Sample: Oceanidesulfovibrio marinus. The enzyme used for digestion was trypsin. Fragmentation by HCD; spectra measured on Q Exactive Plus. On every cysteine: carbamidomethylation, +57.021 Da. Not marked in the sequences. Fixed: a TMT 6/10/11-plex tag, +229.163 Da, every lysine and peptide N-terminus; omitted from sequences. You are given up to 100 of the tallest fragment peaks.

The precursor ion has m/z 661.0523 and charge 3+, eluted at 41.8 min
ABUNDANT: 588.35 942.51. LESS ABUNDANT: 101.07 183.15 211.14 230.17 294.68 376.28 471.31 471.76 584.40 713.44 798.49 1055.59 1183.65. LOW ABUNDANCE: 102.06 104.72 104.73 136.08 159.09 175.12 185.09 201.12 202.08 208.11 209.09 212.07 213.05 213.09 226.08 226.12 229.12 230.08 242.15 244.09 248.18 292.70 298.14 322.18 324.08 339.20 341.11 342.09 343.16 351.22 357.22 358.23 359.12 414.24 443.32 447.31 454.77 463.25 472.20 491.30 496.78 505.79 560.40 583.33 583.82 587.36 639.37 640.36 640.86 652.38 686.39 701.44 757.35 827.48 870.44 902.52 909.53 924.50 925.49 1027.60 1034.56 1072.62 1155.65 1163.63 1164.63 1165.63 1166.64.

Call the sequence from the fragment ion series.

Precursor neutral mass is 1980.135 Da (m/z 661.0523, charge state 3+).

y series, read from the C-terminus, beginning at water plus a proton (19.018):
y1 376.28: +357.26 = K(+229.16)
y2 491.30: +115.02 = D
y3 588.35: +97.05 = P
y4 701.44: +113.09 = L/I
y5 798.49: +97.05 = P
Interval from the last y ion to the full peptide (MH+): 1182.65 = an unresolved gap

Take a proton (1.007) as the start and read the b series from the N-terminus:
b1 358.23: +357.22 = Q with the terminal +229.16
b2 471.31: +113.08 = L/I
b3 584.40: +113.09 = L/I
b4 713.44: +129.04 = E
b5 827.48: +114.04 = N
b6 942.51: +115.03 = D
b7 1055.59: +113.08 = L/I
b8 1183.65: +128.06 = Q

Peptide matched to the spectrum: QLLENDIQPIPDK, computed mass 1980.130 Da. Note that the steps do not separate L from I.

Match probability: 0.99
Marked peaks:
101.07	imm(Q)
102.06	imm(E)
183.15	internal-PI-CO
185.09	internal-PD-CO
201.12	internal-DI-CO
202.08	internal-ND-CO
211.14	internal-PI
213.09	internal-PD
226.08	internal-EN-H2O
226.12	internal-QP
229.12	internal-DI
230.08	internal-ND
230.17	tag ion
242.15	internal-IQ
244.09	internal-EN
294.68	y3^2+
339.20	internal-IQP
341.11	internal-END-H2O
343.16	internal-NDI
351.22	y4^2+
358.23	b1
359.12	internal-END
376.28	y1
443.32	a2
454.77	y6-H2O^2+
471.31	b2
472.20	internal-LEND
491.30	y2
584.40	b3
588.35	y3
701.44	y4
713.44	b4
798.49	y5
827.48	b5
909.53	y6-NH3
924.50	b6-H2O
925.49	b6-NH3
942.51	b6
1027.60	a7
1055.59	b7
1155.65	a8
1165.63	b8-H2O
1166.64	b8-H2O iso1
1183.65	b8